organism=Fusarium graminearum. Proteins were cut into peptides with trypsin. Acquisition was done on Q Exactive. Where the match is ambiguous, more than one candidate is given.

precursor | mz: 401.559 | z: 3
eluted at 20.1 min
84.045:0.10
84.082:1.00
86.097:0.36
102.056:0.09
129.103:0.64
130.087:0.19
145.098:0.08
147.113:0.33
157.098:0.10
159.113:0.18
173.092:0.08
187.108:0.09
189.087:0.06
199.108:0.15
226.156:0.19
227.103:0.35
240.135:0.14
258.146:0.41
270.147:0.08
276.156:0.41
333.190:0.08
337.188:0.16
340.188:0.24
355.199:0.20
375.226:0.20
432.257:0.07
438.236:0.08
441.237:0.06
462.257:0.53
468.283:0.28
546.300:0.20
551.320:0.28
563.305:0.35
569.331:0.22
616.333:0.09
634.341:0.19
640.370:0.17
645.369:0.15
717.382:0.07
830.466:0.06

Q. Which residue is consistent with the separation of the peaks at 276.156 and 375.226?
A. gap=99.070; residue=valine (V); residue mass=99.068

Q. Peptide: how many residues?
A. 11 residues in total.

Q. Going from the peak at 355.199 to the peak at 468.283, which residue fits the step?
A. For a gap of 113.084, the match is leucine or isoleucine (L/I), with residue mass 113.084.

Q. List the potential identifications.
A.
#1 KPELTATSVEK	99%

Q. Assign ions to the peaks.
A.
84.045 imm E-H2O
84.082 imm K-NH3
86.097 imm L/I
102.056 imm E
129.103 y1-H2O
130.087 y1-NH3
145.098 internal TA-CO
147.113 y1
159.113 internal SV-CO
173.092 internal TA
187.108 internal SV
189.087 internal TS
199.108 internal PE-CO
226.156 b2
227.103 internal PE
258.146 y2-H2O
276.156 y2
337.188 b3-H2O
340.188 internal PEL
355.199 b3
375.226 y3
441.237 internal PELT
462.257 y4
468.283 b4
551.320 b5-H2O
563.305 y5
569.331 b5
616.333 y6-H2O
634.341 y6
640.370 b6
717.382 y7-H2O
830.466 y8-H2O

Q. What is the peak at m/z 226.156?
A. The peak at m/z 226.156 is b2: the first 2 residues (KP), charge 1+.